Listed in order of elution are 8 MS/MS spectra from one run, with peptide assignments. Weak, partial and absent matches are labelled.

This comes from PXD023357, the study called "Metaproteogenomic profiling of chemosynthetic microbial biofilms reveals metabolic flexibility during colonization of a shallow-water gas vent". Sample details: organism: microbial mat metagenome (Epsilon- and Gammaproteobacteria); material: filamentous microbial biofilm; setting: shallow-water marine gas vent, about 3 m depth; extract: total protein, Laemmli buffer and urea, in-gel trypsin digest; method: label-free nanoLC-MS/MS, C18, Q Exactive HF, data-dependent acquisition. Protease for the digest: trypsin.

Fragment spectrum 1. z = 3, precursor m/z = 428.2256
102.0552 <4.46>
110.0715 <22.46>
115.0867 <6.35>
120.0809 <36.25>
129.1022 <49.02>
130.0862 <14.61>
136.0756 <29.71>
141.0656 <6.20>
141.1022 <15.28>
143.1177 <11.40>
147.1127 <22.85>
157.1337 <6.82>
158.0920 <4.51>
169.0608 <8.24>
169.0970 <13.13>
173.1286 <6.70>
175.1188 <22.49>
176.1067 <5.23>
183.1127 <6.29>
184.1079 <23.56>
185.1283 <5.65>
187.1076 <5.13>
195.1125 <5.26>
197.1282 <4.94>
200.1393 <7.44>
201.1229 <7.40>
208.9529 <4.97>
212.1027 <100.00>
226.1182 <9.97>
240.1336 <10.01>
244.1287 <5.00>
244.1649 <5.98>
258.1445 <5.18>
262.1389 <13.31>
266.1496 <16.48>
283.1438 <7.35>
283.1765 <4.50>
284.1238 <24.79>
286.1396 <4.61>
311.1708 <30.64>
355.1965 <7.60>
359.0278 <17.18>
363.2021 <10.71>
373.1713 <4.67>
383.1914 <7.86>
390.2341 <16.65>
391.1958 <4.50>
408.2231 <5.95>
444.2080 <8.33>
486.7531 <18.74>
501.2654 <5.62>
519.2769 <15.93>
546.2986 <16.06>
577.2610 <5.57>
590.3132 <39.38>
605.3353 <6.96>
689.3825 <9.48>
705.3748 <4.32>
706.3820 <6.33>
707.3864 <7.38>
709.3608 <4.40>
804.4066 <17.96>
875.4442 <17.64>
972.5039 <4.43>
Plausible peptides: {"(+26.02)-ANVPADVAEKDK": "highly likely, 85%", "none of these": "less likely, 15%"}
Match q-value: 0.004 | Observed mass: 1281.655 Da
Labelled peaks: imm. E = 102.0552, y1-H2O = 129.1022, y1-NH3 = 130.0862, internal PA-CO = 141.1022, y1 = 147.1127, internal PA = 169.0970, a2 = 184.1079, y3-NH3²⁺ = 187.1076, internal VP = 197.1282, b2 = 212.1027, internal EK-H2O = 240.1336, y2-H2O = 244.1287, internal EK = 258.1445, y2 = 262.1389, a3 = 283.1765, internal PAD = 284.1238, internal ADV = 286.1396, b3 = 311.1708, internal EKD = 373.1713, internal VPAD = 383.1914, y3 = 390.2341, b4-NH3 = 391.1958, b4 = 408.2231, internal AEKD = 444.2080, y9²⁺ = 486.7531, y4-H2O = 501.2654, y4 = 519.2769, b6-NH3 = 577.2610, y5 = 590.3132, y6 = 689.3825, y7 = 804.4066, y8 = 875.4442, y9 = 972.5039

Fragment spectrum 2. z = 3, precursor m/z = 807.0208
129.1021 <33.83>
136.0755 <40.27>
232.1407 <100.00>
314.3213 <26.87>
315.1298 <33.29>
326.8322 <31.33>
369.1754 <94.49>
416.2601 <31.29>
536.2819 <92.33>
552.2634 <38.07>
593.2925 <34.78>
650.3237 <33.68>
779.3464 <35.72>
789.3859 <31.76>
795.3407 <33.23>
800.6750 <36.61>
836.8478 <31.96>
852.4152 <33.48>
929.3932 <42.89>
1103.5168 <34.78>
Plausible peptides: {"QEGVFNADSGYM(+15.99)GGHTTNPTYR as its M+1 isotope": "highly likely, 90%"}
Chemical formula: C102H148N30O37S | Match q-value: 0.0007 | Observed mass: 2418.041 Da (M+1 peak)
Labelled peaks: imm. Y = 136.0755, b3 = 315.1298, y4 = 536.2819, y10²⁺ = 552.2634, y5 = 650.3237, y14²⁺ = 779.3464, parent-H2O³⁺ = 800.6750, y15²⁺ = 836.8478, y7 = 852.4152, y17²⁺ = 929.3932, y10 = 1103.5168

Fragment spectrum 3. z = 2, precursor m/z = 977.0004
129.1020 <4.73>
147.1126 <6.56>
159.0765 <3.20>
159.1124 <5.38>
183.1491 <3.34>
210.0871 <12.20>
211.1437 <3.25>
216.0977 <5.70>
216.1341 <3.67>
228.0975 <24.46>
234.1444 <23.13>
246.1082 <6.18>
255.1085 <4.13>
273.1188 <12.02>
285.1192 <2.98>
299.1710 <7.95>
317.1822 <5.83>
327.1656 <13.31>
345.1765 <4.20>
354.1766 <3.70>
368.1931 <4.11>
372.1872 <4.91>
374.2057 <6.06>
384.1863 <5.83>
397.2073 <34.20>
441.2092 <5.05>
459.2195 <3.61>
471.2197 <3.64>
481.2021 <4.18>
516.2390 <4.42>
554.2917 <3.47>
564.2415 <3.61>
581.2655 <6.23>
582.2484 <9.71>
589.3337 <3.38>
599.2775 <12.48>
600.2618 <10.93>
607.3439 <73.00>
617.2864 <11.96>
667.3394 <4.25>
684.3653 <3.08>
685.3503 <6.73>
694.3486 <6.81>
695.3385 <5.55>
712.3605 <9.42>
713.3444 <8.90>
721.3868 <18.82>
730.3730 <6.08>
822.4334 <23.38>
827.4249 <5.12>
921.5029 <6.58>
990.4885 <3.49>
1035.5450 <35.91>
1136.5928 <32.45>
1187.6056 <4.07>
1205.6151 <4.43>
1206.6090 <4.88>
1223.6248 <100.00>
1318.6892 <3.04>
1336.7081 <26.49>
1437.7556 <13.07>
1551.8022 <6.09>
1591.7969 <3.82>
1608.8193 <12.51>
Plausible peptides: {"ASSVGNTVSSGGVQNPIYSK as its M+1 isotope": "highly likely, 90%"}
Chemical formula: C82H134N24O31 | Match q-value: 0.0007 | Observed mass: 1951.986 Da (M+1 peak)
Labelled peaks: y1-H2O = 129.1020, y1 = 147.1126, b2 = 159.0765, y2-H2O = 216.1341, b3-H2O = 228.0975, y2 = 234.1444, b3 = 246.1082, internal GNT-H2O = 255.1085, internal GNT = 273.1188, a4 = 317.1822, b4-H2O = 327.1656, b4 = 345.1765, internal VGNT = 372.1872, internal PIY = 374.2057, b5-H2O = 384.1863, y3 = 397.2073, b6 = 516.2390, y5-H2O = 589.3337, b7-H2O = 599.2775, b7-NH3 = 600.2618, y5 = 607.3439, b7 = 617.2864, y6 = 721.3868

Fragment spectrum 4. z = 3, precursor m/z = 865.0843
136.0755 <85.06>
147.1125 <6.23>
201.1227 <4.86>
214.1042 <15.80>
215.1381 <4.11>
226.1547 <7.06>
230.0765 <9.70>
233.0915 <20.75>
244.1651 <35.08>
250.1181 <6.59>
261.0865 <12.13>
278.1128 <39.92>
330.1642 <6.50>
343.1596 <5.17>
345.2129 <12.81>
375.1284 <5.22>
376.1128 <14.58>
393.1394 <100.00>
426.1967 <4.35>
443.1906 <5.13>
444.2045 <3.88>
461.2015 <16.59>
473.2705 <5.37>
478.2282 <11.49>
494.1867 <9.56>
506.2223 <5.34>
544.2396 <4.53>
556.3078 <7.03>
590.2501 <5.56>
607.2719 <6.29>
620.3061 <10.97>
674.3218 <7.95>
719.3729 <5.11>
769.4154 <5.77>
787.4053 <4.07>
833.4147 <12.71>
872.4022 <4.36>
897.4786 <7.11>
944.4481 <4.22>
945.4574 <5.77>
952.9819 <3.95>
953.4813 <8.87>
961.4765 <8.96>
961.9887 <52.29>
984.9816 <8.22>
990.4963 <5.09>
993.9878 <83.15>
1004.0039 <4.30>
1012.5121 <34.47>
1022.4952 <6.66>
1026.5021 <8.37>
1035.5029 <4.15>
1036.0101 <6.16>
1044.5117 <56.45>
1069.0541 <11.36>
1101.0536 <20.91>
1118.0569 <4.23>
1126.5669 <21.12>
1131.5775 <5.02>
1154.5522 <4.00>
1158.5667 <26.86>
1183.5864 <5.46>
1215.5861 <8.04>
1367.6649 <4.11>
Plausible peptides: {"YNDIVPALRE(+14.02)EC(+57.02)GVQNTM(+15.99)QTPK": "less likely, 15%", "YNDIVPALREE(+14.02)C(+57.02)GVQNTM(+15.99)QTPK": "less likely, 15%", "YNDIVPALR(+14.02)EEC(+57.02)GVQNTM(+15.99)QTPK": "less likely, 10%", "none of these": "about even, 60%"}
Observed mass: 2592.231 Da
Labelled peaks (first sequence): imm. Y = 136.0755, y1 = 147.1125, y2-H2O = 226.1547, internal ND = 230.0765, y2 = 244.1651, a2 = 250.1181, b2-NH3 = 261.0865, b2 = 278.1128, internal NDI = 343.1596, y3 = 345.2129, b3-H2O = 375.1284, b3-NH3 = 376.1128, b3 = 393.1394, y4 = 473.2705, a4 = 478.2282, b4 = 506.2223, y5-CH4SO = 556.3078, y5 = 620.3061, y18-CH4SO²⁺ = 1012.5121, y18-H2O²⁺ = 1035.5029, y18-H2O²⁺ isotope = 1036.0101, y18²⁺ = 1044.5117, y19-CH4SO²⁺ = 1069.0541, y19²⁺ = 1101.0536, y20-CH4SO²⁺ = 1126.5669, y20²⁺ = 1158.5667, y21-CH4SO²⁺ = 1183.5864, y21²⁺ = 1215.5861

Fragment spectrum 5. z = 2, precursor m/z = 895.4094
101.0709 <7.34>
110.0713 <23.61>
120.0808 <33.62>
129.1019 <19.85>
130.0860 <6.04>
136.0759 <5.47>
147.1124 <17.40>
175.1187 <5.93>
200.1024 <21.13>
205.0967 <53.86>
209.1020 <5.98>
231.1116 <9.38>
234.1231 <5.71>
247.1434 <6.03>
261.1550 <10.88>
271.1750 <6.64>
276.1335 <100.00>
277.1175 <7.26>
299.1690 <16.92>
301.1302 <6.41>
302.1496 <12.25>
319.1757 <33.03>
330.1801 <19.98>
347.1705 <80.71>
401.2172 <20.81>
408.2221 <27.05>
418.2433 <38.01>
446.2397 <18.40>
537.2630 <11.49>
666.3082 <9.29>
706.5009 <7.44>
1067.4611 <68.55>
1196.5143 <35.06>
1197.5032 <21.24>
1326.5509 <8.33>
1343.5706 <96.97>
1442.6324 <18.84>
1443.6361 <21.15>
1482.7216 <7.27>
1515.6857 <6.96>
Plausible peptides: {"FGAAVFEGTNEEEFNK as its M+1 isotope": "almost certain, 99%"}
Chemical formula: C80H113N19O28 | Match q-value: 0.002 | Observed mass: 1788.804 Da (M+1 peak)
Labelled peaks: imm. F = 120.0808, y1-H2O = 129.1019, y1-NH3 = 130.0860, y1 = 147.1124, internal GAA = 200.1024, b2 = 205.0967, internal VF = 247.1434, y2 = 261.1550, b3 = 276.1335, internal FE = 277.1175, internal GAAV = 299.1690, a4 = 319.1757, b4 = 347.1705, y3 = 408.2221, a5 = 418.2433, b5 = 446.2397, y4 = 537.2630, y5 = 666.3082, y9 = 1067.4611, y10 = 1196.5143, y11-NH3 = 1326.5509, y11 = 1343.5706, y12 = 1442.6324, y12 isotope = 1443.6361

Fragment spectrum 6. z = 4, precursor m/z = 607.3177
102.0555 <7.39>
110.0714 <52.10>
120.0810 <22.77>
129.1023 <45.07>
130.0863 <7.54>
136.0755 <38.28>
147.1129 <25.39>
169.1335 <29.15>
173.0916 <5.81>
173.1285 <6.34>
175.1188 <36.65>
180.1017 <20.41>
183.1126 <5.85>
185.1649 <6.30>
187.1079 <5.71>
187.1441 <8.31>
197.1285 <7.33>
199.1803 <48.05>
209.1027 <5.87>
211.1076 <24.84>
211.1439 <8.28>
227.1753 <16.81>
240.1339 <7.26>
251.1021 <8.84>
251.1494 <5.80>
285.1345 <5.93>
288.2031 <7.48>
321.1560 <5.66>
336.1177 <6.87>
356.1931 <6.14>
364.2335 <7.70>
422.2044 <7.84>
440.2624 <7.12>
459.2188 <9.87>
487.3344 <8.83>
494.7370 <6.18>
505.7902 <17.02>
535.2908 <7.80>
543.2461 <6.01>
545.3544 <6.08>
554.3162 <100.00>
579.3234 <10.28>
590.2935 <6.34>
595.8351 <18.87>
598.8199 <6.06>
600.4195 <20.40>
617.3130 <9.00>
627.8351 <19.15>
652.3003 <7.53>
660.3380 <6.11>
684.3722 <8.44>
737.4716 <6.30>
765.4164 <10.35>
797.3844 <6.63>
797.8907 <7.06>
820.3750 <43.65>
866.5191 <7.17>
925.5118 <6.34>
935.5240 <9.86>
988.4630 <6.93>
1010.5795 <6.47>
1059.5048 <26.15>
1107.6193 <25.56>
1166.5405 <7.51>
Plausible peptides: {"IN(-17.03)AVAHAC(+57.02)PAALM(+15.99)PGSEHLALKR": "more likely than not, 70%", "none of these": "less likely, 30%"}
Observed mass: 2425.242 Da
Labelled peaks: imm. E = 102.0555, imm. H = 110.0714, y1 = 175.1188, a2 = 183.1126, internal AH = 209.1027, b2 = 211.1076, internal PAA = 240.1339, internal HL = 251.1494, b9²⁺ = 459.2188, y4 = 487.3344, b10²⁺ = 494.7370, y9²⁺ = 505.7902, y10²⁺ = 554.3162, y11-CH4SO²⁺ = 595.8351, y5 = 600.4195, y11²⁺ = 627.8351, b7 = 660.3380, y12²⁺ = 684.3722, y6 = 737.4716, b8 = 820.3750, y7 = 866.5191, b10 = 988.4630, y9 = 1010.5795, b11 = 1059.5048, y10 = 1107.6193

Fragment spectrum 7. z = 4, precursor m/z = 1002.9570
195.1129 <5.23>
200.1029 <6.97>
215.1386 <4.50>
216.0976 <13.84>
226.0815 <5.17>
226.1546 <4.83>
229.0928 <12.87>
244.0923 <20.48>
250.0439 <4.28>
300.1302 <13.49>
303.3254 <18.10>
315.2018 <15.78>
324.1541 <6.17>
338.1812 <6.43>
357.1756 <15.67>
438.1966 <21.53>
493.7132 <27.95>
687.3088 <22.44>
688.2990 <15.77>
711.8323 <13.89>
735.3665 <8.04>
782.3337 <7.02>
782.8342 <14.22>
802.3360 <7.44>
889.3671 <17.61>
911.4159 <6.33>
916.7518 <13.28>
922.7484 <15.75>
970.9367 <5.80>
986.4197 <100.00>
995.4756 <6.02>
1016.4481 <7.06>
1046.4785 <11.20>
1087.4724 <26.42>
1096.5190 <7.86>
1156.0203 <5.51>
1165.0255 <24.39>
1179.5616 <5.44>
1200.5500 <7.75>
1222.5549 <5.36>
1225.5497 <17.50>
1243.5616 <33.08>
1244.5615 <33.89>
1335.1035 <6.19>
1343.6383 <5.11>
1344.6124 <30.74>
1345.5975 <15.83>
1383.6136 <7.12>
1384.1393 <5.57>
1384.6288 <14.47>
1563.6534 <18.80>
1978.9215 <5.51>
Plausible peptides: {"NELGIEHTTTM(+15.99)PPENPSLPKEDW(+31.99)GSLTPSDYGEYR": "less likely, 35%", "none of these": "more likely than not, 65%"}
Observed mass: 4007.799 Da
Labelled peaks: internal PP = 195.1129, internal LT = 215.1386, a2 = 216.0976, b2-H2O = 226.0815, internal PK = 226.1546, b2 = 244.0923, internal PPE = 324.1541, y2 = 338.1812, b3 = 357.1756, internal PPEN = 438.1966, y8²⁺ = 493.7132, y5 = 687.3088, y6 = 802.3360, y7 = 889.3671, y24³⁺ = 922.7484, y8 = 986.4197, b9 = 995.4756, y17²⁺ = 1016.4481, y9 = 1087.4724, b10 = 1096.5190, y20-H2O²⁺ = 1156.0203, y20²⁺ = 1165.0255, b11-CH4SO = 1179.5616, y10 = 1200.5500, b11-H2O = 1225.5497, b11 = 1243.5616, b11 isotope = 1244.5615, y23²⁺ = 1335.1035, y12 = 1344.6124

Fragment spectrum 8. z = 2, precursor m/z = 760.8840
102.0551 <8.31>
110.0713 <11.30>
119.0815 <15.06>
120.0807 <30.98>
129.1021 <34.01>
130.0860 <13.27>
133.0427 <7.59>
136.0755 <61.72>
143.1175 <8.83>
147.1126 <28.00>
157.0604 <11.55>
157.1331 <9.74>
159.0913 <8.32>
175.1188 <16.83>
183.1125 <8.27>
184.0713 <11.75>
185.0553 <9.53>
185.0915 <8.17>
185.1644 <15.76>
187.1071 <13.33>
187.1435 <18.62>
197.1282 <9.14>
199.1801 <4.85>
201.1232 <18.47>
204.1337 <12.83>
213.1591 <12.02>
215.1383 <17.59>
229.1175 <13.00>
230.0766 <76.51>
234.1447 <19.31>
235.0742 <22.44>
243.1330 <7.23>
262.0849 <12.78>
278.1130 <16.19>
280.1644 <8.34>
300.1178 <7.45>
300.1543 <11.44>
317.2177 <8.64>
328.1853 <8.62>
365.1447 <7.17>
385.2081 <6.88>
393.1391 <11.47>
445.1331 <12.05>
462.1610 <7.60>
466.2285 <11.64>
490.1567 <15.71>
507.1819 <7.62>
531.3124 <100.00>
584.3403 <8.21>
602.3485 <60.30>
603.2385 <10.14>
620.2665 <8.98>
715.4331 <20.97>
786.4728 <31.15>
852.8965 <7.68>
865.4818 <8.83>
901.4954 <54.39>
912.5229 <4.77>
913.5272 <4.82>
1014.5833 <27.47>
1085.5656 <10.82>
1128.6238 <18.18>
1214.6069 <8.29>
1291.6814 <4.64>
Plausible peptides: {"NN(+0.98)YNLDAIAPSISK": "more likely than not, 65%", "N(+0.98)NYNLDAIAPSISK": "less likely, 35%"}
Observed mass: 1519.753 Da
Labelled peaks (first sequence): y1-H2O = 129.1021, y1-NH3 = 130.0860, imm. Y = 136.0755, y1 = 147.1126, internal SI-H2O = 183.1125, internal PS = 185.0915, internal SI = 201.1232, internal LD = 229.1175, b2 = 230.0766, y2 = 234.1447, internal YN = 278.1130, internal LDA = 300.1543, a3 = 365.1447, internal PSIS = 385.2081, b3 = 393.1391, b4-NH3 = 490.1567, b4 = 507.1819, y5 = 531.3124, y6-H2O = 584.3403, y6 = 602.3485, b5-NH3 = 603.2385, b5 = 620.2665, y7 = 715.4331, y8 = 786.4728, y9 = 901.4954, y10 = 1014.5833, y11 = 1128.6238, y12 = 1291.6814